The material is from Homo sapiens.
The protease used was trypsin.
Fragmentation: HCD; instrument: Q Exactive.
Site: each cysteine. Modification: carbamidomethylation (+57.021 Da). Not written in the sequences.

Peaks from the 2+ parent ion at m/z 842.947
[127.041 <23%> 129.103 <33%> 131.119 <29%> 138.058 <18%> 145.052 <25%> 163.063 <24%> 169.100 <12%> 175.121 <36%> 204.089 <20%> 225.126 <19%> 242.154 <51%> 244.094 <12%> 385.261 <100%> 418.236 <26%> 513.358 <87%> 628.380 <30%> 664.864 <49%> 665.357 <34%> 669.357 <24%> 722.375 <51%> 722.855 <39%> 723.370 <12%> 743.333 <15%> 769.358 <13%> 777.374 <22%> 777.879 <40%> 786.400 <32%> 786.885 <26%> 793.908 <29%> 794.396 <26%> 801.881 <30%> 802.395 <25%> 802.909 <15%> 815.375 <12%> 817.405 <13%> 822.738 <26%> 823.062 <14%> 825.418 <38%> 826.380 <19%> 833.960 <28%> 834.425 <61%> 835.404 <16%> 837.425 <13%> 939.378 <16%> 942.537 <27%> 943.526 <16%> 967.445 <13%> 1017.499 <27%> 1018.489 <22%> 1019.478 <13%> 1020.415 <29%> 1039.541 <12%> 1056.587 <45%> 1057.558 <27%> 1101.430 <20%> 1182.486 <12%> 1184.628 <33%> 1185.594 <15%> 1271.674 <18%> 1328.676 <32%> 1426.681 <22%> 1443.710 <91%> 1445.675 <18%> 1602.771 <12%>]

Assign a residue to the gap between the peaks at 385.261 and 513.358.
That is a gap of 128.097, so it matches lysine (K) (residue mass 128.095).

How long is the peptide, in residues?
15 residues.

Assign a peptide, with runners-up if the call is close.
IQDGSQNTNVDKPLR (confidence 99%)

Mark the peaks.
  175.12 y1
  225.13 b2-NH3
  242.15 b2
  244.09 internal QD
  385.26 y3
  513.36 y4
  628.38 y5
  664.86 y12++
  722.38 y13++
  743.33 b7
  777.37 y14-H2O++
  777.88 y14-NH3++
  786.40 y14++
  826.38 b8-H2O
  834.43 parent-NH3++
  942.54 y8
  1039.54 y9-NH3
  1056.59 y9
  1184.63 y10
  1271.67 y11
  1328.68 y12
  1426.68 y13-NH3
  1443.71 y13

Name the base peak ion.
m/z 385.261 is due to y3, that is, the last 3 residues (PLR), charge 1+.

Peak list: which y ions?
y1, y3, y4, y5, y8, y9, y10, y11, y12, y13 and y14.

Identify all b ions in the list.
b2 and b7.